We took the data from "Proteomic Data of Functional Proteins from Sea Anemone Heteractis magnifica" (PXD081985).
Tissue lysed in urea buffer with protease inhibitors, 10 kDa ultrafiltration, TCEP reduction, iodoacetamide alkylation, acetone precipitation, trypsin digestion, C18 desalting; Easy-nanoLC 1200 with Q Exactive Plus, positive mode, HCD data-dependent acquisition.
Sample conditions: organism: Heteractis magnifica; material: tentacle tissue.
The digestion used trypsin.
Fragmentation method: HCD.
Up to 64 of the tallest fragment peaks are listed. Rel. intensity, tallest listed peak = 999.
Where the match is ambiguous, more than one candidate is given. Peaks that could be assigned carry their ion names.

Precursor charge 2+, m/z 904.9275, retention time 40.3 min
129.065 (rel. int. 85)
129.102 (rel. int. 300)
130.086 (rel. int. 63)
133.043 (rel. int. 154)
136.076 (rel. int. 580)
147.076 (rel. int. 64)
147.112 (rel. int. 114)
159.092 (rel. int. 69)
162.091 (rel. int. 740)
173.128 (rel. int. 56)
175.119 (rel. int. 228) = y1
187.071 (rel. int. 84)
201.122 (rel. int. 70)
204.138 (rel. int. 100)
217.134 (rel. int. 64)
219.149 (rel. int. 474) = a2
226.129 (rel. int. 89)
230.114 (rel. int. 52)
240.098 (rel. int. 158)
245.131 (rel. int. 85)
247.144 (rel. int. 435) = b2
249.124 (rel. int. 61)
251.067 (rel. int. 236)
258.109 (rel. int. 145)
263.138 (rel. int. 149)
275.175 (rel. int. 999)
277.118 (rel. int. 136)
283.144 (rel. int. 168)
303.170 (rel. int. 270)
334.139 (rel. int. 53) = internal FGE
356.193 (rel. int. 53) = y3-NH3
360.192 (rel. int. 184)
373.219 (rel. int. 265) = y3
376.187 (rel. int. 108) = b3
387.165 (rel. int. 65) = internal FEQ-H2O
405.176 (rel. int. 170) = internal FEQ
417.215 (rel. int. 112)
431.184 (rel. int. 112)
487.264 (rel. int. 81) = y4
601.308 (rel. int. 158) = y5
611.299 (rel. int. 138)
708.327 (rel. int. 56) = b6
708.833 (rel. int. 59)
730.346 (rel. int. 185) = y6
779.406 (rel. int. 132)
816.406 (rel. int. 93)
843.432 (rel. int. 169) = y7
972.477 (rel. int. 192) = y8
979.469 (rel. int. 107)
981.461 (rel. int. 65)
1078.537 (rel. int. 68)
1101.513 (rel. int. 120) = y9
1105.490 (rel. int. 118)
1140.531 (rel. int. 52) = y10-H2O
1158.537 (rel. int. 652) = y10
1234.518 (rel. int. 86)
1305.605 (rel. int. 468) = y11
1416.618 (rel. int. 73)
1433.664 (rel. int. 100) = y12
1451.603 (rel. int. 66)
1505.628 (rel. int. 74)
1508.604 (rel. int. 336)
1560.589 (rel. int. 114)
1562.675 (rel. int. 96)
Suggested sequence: VFEQFGEELENNPTR - very strong, 99%
Molecular formula: C79H117N21O28
Monoisotopic mass: 1807.8377 Da
Error: +1.5 ppm
Intensity explained: 36%
Bonds covered: 12 of 14
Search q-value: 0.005